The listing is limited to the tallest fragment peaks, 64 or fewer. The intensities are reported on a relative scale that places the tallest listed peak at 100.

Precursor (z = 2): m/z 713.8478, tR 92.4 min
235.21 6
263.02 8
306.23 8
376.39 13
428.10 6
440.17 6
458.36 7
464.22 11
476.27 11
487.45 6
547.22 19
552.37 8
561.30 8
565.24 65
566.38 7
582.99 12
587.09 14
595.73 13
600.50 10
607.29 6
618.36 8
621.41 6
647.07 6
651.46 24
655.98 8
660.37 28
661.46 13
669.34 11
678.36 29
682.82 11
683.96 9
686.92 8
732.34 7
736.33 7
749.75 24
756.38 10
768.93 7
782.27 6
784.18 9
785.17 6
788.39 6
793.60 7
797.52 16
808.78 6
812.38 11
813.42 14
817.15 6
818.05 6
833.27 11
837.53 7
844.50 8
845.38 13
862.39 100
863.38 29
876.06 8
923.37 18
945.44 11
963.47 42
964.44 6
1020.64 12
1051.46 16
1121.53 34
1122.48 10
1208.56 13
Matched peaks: 235.21 is a2; 263.02 is b2; 306.23 is y3; 464.22 is y5; 476.27 is a4; 547.22 is y6-H2O; 561.30 is b10^2+; 565.24 is y6; 566.38 is y6 13C; 582.99 is y11^2+; 618.36 is b5; 660.37 is y7-H2O or b12-H2O^2+; 669.34 is b12^2+; 678.36 is y7; 732.34 is b6-NH3; 844.50 is b7-H2O; 845.38 is b7-NH3; 862.39 is b7; 863.38 is b7 13C; 923.37 is y9; 945.44 is b8-H2O; 963.47 is b8; 964.44 is b8 13C; 1020.64 is b9; 1051.46 is y10; 1121.53 is b10; 1122.48 is b10 13C; 1208.56 is b11
Candidate sequences:
* DFIKNMITGTSQ[Deamidated]A	very high, 98%
Modified residues: deamidation on Q12; Chemical formula: C61H99N15O22S; Calculated mass: 1425.6810 Da; Cleavages seen: 11 of 12; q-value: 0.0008; Neutral mass: 1425.681 Da; Order taken from the database: D1-F2

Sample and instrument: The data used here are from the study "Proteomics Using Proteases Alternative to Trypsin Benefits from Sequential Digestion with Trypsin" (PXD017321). This sample is of Schizosaccharomyces pombe OY26 origin. The sample: strain: oy26; material: whole cell lysate; extract: in-gel digest with AspN. Proteins were cut into peptides with Asp-N. Acquisition details: instrument LTQ Orbitrap Elite, fragmentation CID. Fragment m/z values are accurate only to about 0.5.